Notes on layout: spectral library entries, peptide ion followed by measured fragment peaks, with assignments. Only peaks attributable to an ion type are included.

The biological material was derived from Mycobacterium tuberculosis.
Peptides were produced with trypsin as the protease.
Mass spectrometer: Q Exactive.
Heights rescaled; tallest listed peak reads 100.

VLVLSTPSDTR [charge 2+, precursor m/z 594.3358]
158.094 10 y1-NH3
173.128 13 int LS-CO
175.118 69 y1
185.164 80 a2
201.123 16 int LS
213.161 100 b2
276.170 51 y2
312.229 21 b3
575.272 22 y5
763.367 37 y7
876.452 36 y8
975.494 22 y9
Estimated confidence: 99%

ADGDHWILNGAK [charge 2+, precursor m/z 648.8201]
110.072 85 imm(H)
129.102 98 y1-H2O
130.086 76 y1-NH3
147.113 100 y1
275.171 48 y3
389.216 41 y4
502.296 47 y5
615.382 58 y6
682.248 71 b6
795.336 59 b7
801.463 59 y7
Estimated confidence: 99%

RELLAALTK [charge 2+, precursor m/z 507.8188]
129.102 60 y1-H2O
130.086 34 y1-NH3
147.113 100 y1
248.160 40 y2
583.354 26 b5
654.395 63 b6
739.488 28 a7
767.482 46 b7
Estimated confidence: 99%

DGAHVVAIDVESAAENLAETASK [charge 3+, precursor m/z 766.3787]
147.113 9 y1
187.107 16 int DV-CO
201.086 10 int AE
201.123 14 int ID-CO
215.101 13 int DV
229.119 21 int ID
234.145 26 y2
381.150 16 b4
406.225 34 y4
480.221 26 b5
535.270 22 y5
579.292 23 b6
606.306 27 y6
650.318 37 b7
763.413 34 b8
833.422 23 y8
878.431 100 b9
962.476 31 y9
977.491 31 b10
1033.533 20 y10
1191.594 11 y12
Estimated confidence: 99%